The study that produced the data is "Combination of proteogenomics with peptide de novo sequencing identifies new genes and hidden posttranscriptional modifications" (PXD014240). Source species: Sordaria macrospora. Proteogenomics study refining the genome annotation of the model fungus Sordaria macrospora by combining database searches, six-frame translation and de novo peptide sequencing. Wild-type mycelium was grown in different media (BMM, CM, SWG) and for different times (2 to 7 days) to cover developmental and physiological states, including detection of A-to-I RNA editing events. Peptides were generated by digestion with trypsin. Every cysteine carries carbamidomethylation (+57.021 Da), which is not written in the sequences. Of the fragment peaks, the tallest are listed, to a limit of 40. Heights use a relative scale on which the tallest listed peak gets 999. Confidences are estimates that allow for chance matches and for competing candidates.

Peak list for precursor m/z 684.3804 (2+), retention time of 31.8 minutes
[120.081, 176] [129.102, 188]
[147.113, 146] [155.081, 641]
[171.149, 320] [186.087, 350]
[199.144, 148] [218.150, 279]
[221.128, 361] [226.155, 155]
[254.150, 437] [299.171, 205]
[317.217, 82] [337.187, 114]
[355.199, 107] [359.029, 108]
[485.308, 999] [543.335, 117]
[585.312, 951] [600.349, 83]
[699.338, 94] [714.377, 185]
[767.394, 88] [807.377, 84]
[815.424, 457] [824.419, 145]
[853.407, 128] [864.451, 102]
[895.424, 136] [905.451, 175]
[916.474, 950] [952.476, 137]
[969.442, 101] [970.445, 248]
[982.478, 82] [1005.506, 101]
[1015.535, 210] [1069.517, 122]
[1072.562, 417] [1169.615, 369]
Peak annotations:
485.308	y5
585.312	y12++
916.474	y9
155.081	internal PG
815.424	y8
254.150	internal VPG
1072.562	y11
1169.615	y12
171.149	a2
218.150	y2
1015.535	y10
129.102	y1-H2O
714.377	y7
199.144	b2
147.113	y1
355.199	internal PGVT
317.217	y3
First choice: VVPGVTTNDPAVAK (firm, 99%)
Mass error: +0.5 ppm | Intensity explained: 67% | Cleavages seen: 10 of 13 | Source protein: Proteinase inhibitor I78 (SMACR_03762, A0A8S8ZMD2) | Protein's organism: Sordaria macrospora | Measured neutral mass: 1366.746 Da | Termini: one end was not made by the enzyme